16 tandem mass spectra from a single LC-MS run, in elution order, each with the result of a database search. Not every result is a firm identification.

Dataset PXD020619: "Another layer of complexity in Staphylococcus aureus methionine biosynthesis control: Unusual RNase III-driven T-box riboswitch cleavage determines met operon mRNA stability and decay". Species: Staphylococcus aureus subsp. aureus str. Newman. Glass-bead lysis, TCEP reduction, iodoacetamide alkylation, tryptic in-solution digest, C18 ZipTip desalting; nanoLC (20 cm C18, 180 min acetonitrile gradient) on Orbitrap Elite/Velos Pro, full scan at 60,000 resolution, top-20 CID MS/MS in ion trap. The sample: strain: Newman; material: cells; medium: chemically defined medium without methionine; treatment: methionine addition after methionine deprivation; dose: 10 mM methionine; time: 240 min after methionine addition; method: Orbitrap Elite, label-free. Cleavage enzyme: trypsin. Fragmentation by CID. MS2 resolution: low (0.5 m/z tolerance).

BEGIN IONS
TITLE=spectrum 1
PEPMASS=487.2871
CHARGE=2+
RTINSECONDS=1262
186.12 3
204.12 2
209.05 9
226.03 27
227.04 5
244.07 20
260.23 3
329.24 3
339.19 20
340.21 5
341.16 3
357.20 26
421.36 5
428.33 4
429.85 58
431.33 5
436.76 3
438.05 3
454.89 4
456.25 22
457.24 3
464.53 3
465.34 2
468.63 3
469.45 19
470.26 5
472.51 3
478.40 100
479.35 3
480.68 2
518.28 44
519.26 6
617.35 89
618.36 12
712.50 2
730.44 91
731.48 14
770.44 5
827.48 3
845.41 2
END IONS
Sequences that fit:
1) DKLVSNIGK (99%)
Peak labels:
y2: 204.12
y4: 431.33
y5: 518.28
y6: 617.35
y7: 730.44
y8++: 429.85
b2: 244.07
b3: 357.20
b4: 456.25
b7: 770.44
b8: 827.48
y2-H2O: 186.12
y7-H2O: 712.50
b2-H2O: 226.03
b3-H2O: 339.19
a3: 329.24
a4: 428.33
p-H2O++: 478.40
b4 isotope: 457.24
y5 isotope: 519.26
y6 isotope: 618.36
y7 isotope: 731.48

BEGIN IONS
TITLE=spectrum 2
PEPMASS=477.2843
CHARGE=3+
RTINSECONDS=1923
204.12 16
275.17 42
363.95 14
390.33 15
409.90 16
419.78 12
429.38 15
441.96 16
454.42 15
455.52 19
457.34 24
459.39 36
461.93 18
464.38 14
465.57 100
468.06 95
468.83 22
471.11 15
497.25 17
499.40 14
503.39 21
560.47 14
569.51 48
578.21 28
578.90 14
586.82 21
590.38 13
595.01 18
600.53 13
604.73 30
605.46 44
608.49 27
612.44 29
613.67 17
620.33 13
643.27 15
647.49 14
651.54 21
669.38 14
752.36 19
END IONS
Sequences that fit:
1) SGIKILGNGSLDKK (99%)
Peak labels:
y2: 275.17
y3: 390.33
y4: 503.39
y5: 590.38
y6: 647.49
y8++: 409.90
y11++: 586.82
b5: 499.40
b6: 612.44
b7: 669.38
b10++: 464.38
b12-H2O++: 569.51

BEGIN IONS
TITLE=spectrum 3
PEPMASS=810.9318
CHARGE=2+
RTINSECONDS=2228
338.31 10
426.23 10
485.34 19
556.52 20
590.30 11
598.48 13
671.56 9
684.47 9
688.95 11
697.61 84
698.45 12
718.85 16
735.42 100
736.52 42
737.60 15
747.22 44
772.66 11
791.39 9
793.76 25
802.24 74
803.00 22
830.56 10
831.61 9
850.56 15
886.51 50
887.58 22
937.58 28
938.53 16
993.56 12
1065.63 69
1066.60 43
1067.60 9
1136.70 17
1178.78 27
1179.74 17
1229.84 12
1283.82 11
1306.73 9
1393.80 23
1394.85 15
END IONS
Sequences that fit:
1) KVSQIQSDHLFYR (99%)
Peak labels:
y2: 338.31
y3: 485.34
y4: 598.48
y5: 735.42
y6: 850.56
y7: 937.58
y8: 1065.63
y9: 1178.78
y10: 1306.73
y11: 1393.80
y11++: 697.61
y12++: 747.22
b5: 556.52
b6: 684.47
b8: 886.51
b10: 1136.70
b11: 1283.82
p-H2O++: 802.24
y5 isotope: 736.52
b8 isotope: 887.58
y7 isotope: 938.53
y8 isotope: 1066.60
y9 isotope: 1179.74
y11 isotope: 1394.85

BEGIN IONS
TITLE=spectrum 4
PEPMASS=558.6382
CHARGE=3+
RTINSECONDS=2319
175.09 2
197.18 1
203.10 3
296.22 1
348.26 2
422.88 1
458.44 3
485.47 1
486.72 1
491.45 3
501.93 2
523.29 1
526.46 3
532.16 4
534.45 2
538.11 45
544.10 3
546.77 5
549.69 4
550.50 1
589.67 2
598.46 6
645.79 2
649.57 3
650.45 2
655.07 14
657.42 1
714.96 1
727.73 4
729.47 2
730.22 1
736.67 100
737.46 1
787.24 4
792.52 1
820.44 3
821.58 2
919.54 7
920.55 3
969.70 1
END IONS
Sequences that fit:
1) TTYLQTWHGTPLKK (60%)
2) TTYIQTWHGTPLKK (30%)
The I/L forms fit the peaks equally well.
Peak labels (first sequence):
y10++: 598.46
y11++: 655.07
y12++: 736.67
y12+++: 491.45
y13++: 787.24
b2: 203.10
b3-H2O: 348.26

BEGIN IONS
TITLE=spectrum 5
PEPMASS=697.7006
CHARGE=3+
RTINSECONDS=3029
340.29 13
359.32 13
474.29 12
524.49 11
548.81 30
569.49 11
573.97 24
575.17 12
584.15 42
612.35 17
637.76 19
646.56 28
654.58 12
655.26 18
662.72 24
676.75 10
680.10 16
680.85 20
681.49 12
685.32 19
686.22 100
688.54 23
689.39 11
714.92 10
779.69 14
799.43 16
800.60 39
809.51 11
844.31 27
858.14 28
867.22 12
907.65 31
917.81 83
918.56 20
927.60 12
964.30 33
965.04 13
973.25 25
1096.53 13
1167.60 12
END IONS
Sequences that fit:
1) EKFEEHHQVKLPDDVLK (99%)
Peak labels:
y3: 359.32
y4: 474.29
y6: 686.22
y7: 799.43
y8: 927.60
y11++: 646.56
y12++: 714.92
y13++: 779.69
y14++: 844.31
y15++: 917.81
y15+++: 612.35
b13++: 809.51
b14++: 867.22
b16++: 973.25
b8-H2O++: 524.49
b9-H2O++: 573.97
b14-H2O++: 858.14
b15-H2O++: 907.65
b16-H2O++: 964.30
b13-H2O++ or b6: 800.60

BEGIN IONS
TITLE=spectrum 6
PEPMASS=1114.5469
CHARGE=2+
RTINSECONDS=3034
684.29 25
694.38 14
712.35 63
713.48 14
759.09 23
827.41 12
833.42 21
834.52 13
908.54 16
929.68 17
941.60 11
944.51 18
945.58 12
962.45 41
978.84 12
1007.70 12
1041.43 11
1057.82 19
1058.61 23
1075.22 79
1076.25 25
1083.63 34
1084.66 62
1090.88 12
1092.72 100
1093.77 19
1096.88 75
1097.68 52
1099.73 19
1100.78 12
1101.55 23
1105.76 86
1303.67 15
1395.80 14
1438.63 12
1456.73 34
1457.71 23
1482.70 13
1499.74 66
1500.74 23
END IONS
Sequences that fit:
1) LTGVFGHPVSDRENSMTAGPR (90%)
Peak labels:
y8: 833.42
y9: 962.45
y14++: 759.09
y15++: 827.41
y17++: 929.68
y19++: 1007.70
b7: 712.35
b9: 908.54
b13: 1395.80
y9-H2O: 944.51
y10-NH3: 1101.55
y12-NH3: 1303.67
b7-H2O: 694.38
a7: 684.29
p-H2O++: 1105.76
b7 isotope: 713.48
y8 isotope: 834.52
y9-H2O isotope: 945.58

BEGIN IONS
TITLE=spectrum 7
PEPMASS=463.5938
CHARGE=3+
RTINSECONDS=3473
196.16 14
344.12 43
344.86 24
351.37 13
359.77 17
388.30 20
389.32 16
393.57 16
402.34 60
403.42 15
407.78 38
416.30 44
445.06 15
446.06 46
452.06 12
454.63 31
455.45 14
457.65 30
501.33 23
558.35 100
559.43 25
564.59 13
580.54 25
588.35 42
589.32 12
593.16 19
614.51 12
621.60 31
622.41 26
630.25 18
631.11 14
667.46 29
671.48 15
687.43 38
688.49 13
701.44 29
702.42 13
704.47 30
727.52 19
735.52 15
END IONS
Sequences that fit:
1) FGNRNELGIALGK (99%)
Peak labels:
y4: 388.30
y6: 558.35
y7: 671.48
y12++: 621.60
b6++: 359.77
b7++: 416.30
b8++: 445.06
y5 or b9++: 501.33
y11++ or b11++: 593.16
y6 isotope: 559.43

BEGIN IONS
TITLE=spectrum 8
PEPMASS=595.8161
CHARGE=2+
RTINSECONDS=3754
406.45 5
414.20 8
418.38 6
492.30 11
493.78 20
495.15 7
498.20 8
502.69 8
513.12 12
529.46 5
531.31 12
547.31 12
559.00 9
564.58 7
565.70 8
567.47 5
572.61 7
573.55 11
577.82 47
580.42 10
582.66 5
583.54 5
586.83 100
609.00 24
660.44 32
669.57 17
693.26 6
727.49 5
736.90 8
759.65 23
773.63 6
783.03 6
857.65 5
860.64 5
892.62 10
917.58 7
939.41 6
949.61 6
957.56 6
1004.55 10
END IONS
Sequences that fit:
1) DTSNIELAISK (98%)
Peak labels:
y6: 660.44
b9-H2O: 939.41
b5 or y5: 531.31
p-H2O++: 586.83

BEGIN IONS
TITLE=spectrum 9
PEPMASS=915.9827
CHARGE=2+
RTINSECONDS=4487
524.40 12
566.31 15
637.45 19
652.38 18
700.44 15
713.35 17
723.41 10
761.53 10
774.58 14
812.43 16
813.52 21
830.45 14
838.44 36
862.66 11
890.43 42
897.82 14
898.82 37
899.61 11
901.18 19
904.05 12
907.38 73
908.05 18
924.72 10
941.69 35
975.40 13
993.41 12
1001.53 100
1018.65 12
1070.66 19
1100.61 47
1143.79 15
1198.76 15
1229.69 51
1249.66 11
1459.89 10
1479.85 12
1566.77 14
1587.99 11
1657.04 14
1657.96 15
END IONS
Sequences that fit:
1) SRQNFQEQLNNLIAR (99%)
Peak labels:
y6: 700.44
y7: 813.52
y8: 941.69
y9: 1070.66
y10: 1198.76
y12: 1459.89
y13: 1587.99
b6: 761.53
b7: 890.43
b8: 1018.65
b9++: 566.31
b14: 1657.04
b8-NH3: 1001.53
p-H2O++: 907.38
b14 isotope: 1657.96

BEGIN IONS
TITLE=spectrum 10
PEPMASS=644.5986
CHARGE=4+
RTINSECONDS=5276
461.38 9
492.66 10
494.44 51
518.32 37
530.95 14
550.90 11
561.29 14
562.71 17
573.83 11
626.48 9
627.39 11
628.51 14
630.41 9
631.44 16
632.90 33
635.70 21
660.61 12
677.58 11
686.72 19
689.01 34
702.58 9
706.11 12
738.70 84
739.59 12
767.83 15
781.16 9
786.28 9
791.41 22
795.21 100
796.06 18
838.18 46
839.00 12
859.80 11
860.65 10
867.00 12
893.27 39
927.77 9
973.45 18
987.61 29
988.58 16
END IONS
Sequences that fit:
1) KIGHTGTLDPEVAGVLPVC(cam)IGNATR (90%)
Peak labels:
y4: 461.38
y5: 518.32
y6: 631.44
y7: 791.41
y9: 987.61
y9++: 494.44
y10++: 550.90
b13++: 660.61
b14++: 689.01
b15++: 738.70
b16++: 795.21
b18++: 893.27
b19++: 973.45
y9 isotope: 988.58

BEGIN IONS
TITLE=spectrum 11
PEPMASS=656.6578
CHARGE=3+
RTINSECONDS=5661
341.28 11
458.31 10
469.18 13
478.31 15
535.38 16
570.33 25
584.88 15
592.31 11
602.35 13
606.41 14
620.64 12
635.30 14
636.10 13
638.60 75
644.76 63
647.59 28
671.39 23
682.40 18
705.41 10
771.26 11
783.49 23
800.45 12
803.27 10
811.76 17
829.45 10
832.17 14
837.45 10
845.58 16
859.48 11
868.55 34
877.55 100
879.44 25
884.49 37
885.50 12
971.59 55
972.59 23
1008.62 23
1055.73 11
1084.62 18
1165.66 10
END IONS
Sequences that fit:
1) TLMLLHGLSSDETTYMR (99%)
Peak labels:
y3: 469.18
y4: 570.33
y5: 671.39
y6: 800.45
y7++: 458.31
y14++: 811.76
y15++: 877.55
b8: 879.44
b11++: 584.88
b15++: 832.17
y15-H2O++: 868.55

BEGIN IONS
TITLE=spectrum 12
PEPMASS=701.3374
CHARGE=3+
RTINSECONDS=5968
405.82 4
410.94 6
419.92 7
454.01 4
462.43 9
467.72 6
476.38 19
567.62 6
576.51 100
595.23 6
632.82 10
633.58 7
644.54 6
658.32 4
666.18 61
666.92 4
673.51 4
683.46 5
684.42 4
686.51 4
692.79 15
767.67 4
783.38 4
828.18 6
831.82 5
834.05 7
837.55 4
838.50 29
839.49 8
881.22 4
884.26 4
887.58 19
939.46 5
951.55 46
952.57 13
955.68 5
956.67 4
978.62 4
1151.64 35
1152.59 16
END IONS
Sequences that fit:
1) GFDHNPGIIPDYEINSWK (90%)
Peak labels:
y7: 939.46
y9: 1151.64
y9++: 576.51
y10++: 632.82
b8: 838.50
b8++: 419.92
b9: 951.55
b9++: 476.38
b17++: 978.62
b8 isotope: 839.49
b9 isotope: 952.57
y9 isotope: 1152.59

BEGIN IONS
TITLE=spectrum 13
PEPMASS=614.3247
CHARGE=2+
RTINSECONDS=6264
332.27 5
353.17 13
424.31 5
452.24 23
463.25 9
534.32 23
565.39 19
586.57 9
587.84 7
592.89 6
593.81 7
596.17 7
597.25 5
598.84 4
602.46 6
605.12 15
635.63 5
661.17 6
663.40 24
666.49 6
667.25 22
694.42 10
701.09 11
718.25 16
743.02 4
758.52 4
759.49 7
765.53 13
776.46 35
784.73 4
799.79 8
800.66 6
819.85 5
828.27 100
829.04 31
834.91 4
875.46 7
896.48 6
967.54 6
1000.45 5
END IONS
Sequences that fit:
1) (pyro)-QQIVLEAMANK (99%)
Peak labels:
y3: 332.27
y4: 463.25
y5: 534.32
y6: 663.40
y7: 776.46
y8: 875.46
b3: 353.17
b4: 452.24
b5: 565.39
b6: 694.42
b7: 765.53
b8: 896.48
b9: 967.54
y7-H2O: 758.52
y7-NH3: 759.49
a4: 424.31
a6: 666.49
p-H2O++: 605.12

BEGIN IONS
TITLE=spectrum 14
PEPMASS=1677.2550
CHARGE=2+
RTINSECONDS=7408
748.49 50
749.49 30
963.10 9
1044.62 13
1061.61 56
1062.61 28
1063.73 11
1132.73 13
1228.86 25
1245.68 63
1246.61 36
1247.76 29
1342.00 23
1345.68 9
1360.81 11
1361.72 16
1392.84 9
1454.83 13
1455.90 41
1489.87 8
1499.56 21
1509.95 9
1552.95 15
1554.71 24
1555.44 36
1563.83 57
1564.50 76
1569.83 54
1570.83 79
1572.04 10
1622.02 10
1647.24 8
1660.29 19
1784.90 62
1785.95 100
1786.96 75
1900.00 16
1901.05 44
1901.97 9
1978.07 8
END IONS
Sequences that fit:
1) LDEKGEPTLELNDDGGYFDLAPTDLGENC(cam)R (90%)
Peak labels:
y6: 748.49
y9: 1061.61
y10: 1132.73
y11: 1245.68
y12: 1360.81
y16: 1784.90
y17: 1900.00
y24++: 1342.00
b13: 1454.83
b14: 1569.83
y9-NH3: 1044.62
b14-NH3: 1552.95
y6 isotope: 749.49
y9 isotope: 1062.61
y11 isotope: 1246.61

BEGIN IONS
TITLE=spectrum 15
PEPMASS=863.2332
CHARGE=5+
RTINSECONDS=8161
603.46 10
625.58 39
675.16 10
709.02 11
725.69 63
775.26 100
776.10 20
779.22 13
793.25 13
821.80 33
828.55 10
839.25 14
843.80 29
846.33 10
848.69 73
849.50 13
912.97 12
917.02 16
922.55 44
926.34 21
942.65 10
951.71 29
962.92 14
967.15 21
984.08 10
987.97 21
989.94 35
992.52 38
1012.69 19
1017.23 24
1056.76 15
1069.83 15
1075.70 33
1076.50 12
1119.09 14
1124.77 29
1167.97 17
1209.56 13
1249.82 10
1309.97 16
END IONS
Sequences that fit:
1) TFVTYTTQFGSLDNQFKPLGQDQFVTVPDGVAHFLEHK (45%)
2) TFVTYTTQFGSLDNQFKPIGQDQFVTVPDGVAHFLEHK (45%)
The I/L forms fit the peaks equally well.
Peak labels (first sequence):
y11: 1249.82
y11++: 625.58
y13++: 725.69
y14++: 775.26
y15++: 848.69
y19+++: 709.02
y20++: 1119.09
y21++: 1167.97
y22+++: 821.80
y29+++: 1075.70
b8: 942.65
b17++ or y26+++: 989.94

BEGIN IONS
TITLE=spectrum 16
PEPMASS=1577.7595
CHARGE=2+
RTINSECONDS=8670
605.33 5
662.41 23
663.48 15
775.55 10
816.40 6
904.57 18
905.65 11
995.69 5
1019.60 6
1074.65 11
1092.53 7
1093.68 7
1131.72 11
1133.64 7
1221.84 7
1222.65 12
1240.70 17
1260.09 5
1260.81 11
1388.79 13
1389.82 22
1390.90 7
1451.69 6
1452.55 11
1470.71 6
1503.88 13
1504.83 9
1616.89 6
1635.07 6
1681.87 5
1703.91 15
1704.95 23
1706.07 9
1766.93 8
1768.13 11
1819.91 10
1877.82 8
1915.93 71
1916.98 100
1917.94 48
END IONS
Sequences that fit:
1) SPLEGYSVC(cam)VFPDSLDEGANIEIGYLPGR (90%)
Peak labels:
y5: 605.33
y6: 662.41
y7: 775.55
y8: 904.57
y10: 1131.72
y13: 1388.79
y14: 1503.88
y15: 1616.89
y16: 1703.91
y18: 1915.93
b10: 1092.53
b13: 1451.69
b16: 1766.93
b8-NH3: 816.40
b10-H2O: 1074.65
b11-NH3: 1222.65
b17-H2O: 1877.82
y8 isotope: 905.65
y14 isotope: 1504.83
b16 isotope: 1768.13
y18 isotope: 1916.98